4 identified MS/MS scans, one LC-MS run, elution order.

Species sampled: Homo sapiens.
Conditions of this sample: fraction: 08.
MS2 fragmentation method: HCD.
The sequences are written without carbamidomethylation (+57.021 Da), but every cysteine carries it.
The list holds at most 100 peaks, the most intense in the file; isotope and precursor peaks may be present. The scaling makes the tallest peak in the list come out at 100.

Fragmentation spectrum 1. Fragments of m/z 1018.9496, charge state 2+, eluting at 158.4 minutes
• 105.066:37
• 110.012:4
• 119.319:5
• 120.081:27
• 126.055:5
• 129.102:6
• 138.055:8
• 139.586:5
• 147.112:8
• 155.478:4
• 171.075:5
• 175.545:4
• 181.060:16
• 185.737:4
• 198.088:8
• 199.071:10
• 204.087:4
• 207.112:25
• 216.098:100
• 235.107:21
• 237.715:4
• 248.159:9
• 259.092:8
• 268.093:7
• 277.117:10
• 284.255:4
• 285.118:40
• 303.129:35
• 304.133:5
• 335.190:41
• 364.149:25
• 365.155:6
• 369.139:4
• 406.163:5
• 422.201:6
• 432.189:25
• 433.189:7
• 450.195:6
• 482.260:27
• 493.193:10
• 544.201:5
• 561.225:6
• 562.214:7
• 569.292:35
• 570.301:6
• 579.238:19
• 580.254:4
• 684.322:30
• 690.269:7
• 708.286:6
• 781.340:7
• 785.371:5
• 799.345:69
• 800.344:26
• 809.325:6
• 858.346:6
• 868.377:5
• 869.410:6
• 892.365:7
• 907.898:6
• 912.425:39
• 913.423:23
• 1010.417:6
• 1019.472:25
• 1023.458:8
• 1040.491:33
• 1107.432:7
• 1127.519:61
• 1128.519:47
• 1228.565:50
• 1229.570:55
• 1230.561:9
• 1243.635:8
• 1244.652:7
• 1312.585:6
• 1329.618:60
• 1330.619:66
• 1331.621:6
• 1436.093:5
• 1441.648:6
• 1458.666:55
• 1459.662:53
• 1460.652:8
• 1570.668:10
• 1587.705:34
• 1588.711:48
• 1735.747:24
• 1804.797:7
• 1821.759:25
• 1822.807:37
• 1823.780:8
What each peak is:
immonium F: 120.081
y1-H2O: 129.102
y1: 147.112
b2-H2O: 198.088
b2-NH3: 199.071
int SF-CO: 207.112
b2: 216.098
int SF: 235.107
y2: 248.159
int EE: 259.092
int FE: 277.117
b3-H2O: 285.118
b3: 303.129
b3 isotope: 304.133
y3: 335.190
int SFE: 364.149
int SFE isotope: 365.155
int FEE: 406.163
a4: 422.201
b4-H2O: 432.189
b4-H2O isotope: 433.189
b4: 450.195
y4: 482.260
int SFEE: 493.193
b5-H2O: 561.225
b5-NH3: 562.214
y5: 569.292
b5: 579.238
y6: 684.322
b6-H2O: 690.269
b6: 708.286
y7-H2O: 781.340
y7: 799.345
y7 isotope: 800.344
b7: 809.325
b8-H2O: 892.365
y8: 912.425
y8 isotope: 913.423
p-NH3 2+: 1010.417
y9-NH3: 1023.458
y9: 1040.491
y10: 1127.519
y10 isotope: 1128.519
y11: 1228.565
y11 isotope: 1229.570
y12-NH3: 1312.585
y12: 1329.618
y12 isotope: 1330.619
y12 2nd isotope: 1331.621
y13-NH3: 1441.648
y13: 1458.666
y13 isotope: 1459.662
y14-NH3: 1570.668
y14: 1587.705
y14 isotope: 1588.711
y16-NH3: 1804.797
Candidates:
#1 SQSFEETTSQIDDSFSTK (99%)
Modifications: none; Calculated mass: 2035.8858 Da

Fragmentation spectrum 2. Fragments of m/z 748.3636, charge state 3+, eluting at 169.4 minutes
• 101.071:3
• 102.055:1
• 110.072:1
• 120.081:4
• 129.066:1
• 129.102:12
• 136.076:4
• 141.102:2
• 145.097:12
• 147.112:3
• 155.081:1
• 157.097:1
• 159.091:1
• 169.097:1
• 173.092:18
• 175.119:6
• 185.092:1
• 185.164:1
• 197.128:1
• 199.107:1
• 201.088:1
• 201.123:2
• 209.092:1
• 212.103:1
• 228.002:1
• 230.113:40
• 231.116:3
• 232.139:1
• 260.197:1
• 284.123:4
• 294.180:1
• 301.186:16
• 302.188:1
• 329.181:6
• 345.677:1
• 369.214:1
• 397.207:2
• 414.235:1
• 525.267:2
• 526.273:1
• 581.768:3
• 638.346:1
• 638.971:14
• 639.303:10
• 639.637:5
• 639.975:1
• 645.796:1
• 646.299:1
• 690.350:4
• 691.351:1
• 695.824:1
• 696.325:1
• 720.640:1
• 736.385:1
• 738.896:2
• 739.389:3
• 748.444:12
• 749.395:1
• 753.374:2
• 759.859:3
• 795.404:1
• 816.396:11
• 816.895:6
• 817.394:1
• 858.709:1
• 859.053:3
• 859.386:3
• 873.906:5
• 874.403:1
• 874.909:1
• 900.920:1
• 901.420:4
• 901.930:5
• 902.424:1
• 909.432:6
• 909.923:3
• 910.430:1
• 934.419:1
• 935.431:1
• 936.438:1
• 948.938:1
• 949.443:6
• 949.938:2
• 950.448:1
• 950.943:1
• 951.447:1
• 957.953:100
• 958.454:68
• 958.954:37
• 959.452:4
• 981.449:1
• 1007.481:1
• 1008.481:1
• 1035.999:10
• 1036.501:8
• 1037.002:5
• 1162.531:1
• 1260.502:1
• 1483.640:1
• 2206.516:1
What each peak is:
immonium Q: 101.071
immonium E: 102.055
int AG: 129.066
int GV-CO: 129.102
int PA-CO: 141.102
a2: 145.097
b2-H2O: 155.081
int GV: 157.097
int PA: 169.097
b2: 173.092
y1: 175.119
int VP: 197.128
b3-H2O: 212.103
b3: 230.113
b3 isotope: 231.116
int PAD: 284.123
a4: 301.186
a4 isotope: 302.188
b4: 329.181
y5 2+: 345.677
int PADI: 397.207
int PADIQ: 525.267
int PADIQ isotope: 526.273
y9 2+: 581.768
int PADIQI: 638.346
y5: 690.350
y5 isotope: 691.351
y11 2+: 695.824
y11 2+ isotope: 696.325
y12 2+: 759.859
y13 2+: 816.396
y13 2+ isotope: 816.895
y13 2+ 2nd isotope: 817.394
y14 2+: 873.906
y14 2+ isotope: 874.403
y14 2+ 2nd isotope: 874.909
y15-NH3 2+: 900.920
y15 2+: 909.432
y7: 934.419
y16-NH3 2+: 949.443
y16-NH3 2+ isotope: 949.938
y16-NH3 2+ 2nd isotope: 950.448
y16-NH3 2+ 3rd isotope: 950.943
y16 2+: 957.953
y16 2+ isotope: 958.454
y16 2+ 2nd isotope: 958.954
y16 2+ 3rd isotope: 959.452
y17 2+: 1007.481
y18 2+: 1035.999
y18 2+ isotope: 1036.501
y18 2+ 2nd isotope: 1037.002
y9: 1162.531
Candidates:
#1 TAGVPADIQIDIDEDRETER (99%)
Modifications: none; Calculated mass: 2242.0713 Da

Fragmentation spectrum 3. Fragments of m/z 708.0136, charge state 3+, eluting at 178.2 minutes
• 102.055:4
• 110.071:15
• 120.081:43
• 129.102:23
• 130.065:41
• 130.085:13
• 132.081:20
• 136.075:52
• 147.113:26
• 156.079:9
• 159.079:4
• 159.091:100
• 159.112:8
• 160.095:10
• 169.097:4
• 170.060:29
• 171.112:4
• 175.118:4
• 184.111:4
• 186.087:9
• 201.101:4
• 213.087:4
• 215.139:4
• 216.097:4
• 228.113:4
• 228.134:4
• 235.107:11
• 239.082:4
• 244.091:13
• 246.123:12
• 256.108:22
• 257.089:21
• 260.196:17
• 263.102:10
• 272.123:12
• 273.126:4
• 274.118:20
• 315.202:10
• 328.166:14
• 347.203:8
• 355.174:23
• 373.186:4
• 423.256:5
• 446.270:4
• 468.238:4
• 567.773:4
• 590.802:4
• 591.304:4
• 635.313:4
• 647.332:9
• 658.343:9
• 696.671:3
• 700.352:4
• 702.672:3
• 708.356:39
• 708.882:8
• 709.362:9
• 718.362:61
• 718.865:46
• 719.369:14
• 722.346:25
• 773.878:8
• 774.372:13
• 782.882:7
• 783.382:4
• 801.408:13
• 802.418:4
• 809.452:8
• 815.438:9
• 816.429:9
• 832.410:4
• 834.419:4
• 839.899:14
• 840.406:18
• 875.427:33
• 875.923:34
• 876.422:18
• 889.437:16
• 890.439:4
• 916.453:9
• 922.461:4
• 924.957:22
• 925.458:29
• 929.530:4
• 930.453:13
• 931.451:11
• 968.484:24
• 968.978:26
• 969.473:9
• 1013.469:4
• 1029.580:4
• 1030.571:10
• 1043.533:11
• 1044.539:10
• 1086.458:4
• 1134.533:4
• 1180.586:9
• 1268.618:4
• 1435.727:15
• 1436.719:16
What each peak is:
immonium E: 102.055
immonium H: 110.071
y1-H2O: 129.102
y1-NH3: 130.085
immonium Y: 136.075
y1: 147.113
immonium W: 159.091
immonium W isotope: 160.095
int PA: 169.097
int VA: 171.112
int AN: 186.087
int SAG: 216.097
int NE: 244.091
a2: 246.123
b2-H2O: 256.108
y2: 260.196
b2: 274.118
b3-H2O: 355.174
b3: 373.186
y3: 423.256
y10 2+: 590.802
y10 2+ isotope: 591.304
int PASHLE: 635.313
y13 2+: 718.362
y13 2+ isotope: 718.865
y13 2+ 2nd isotope: 719.369
y14-H2O 2+: 773.878
y14-NH3 2+: 774.372
y14 2+: 782.882
y14 2+ isotope: 783.382
y7: 801.408
y7 isotope: 802.418
y15 2+: 839.899
y15 2+ isotope: 840.406
y16 2+: 875.427
y16 2+ isotope: 875.923
y16 2+ 2nd isotope: 876.422
y17-NH3 2+: 916.453
y17 2+: 924.957
y17 2+ isotope: 925.458
y8: 930.453
y8 isotope: 931.451
y18 2+: 968.484
y18 2+ isotope: 968.978
y18 2+ 2nd isotope: 969.473
y9: 1043.533
y9 isotope: 1044.539
y10: 1180.586
y13: 1435.727
y13 isotope: 1436.719
Candidates:
#1 WSVANEPASHLESAGYYLK (99%)
Modifications: none; Calculated mass: 2121.0167 Da
Likely interfering peptide: DFLNQEGADPDSIEM(ox)VATR, charge 3, m/z 708.66; its peaks: y1 175.118, b2 263.102, y3 347.203, y4 446.270, y6 722.346, y8 922.461

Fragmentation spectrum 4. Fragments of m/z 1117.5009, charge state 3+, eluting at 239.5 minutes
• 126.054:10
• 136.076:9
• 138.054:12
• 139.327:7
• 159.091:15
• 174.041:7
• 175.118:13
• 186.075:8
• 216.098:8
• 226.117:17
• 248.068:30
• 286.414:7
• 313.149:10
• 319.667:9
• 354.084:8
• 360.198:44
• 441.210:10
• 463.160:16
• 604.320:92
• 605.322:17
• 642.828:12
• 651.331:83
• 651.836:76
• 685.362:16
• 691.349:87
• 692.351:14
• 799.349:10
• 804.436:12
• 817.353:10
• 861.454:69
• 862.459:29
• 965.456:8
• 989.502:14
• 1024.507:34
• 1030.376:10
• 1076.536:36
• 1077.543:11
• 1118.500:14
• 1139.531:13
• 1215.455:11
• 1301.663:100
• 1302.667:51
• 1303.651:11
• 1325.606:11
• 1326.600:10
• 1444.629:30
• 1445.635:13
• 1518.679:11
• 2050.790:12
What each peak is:
immonium W: 159.091
y1: 175.118
int NT: 216.098
int PQ: 226.117
b2: 248.068
int NTP: 313.149
y3: 360.198
int PQSQ: 441.210
b4: 463.160
y5: 604.320
y5 isotope: 605.322
y12 2+: 651.331
y12 2+ isotope: 651.836
y6: 691.349
y6 isotope: 692.351
y7: 804.436
y8: 861.454
y8 isotope: 862.459
y9: 989.502
y10: 1076.536
y10 isotope: 1077.543
b10-NH3: 1215.455
y12: 1301.663
y12 isotope: 1302.667
b12: 1444.629
b12 isotope: 1445.635
Candidates:
#1 SCNTPWADNWLVDTGDSEPQSQGLSPFGQR isolated at M+1 (90%)
Modifications: only the fixed ones; Calculated mass: 3348.4742 Da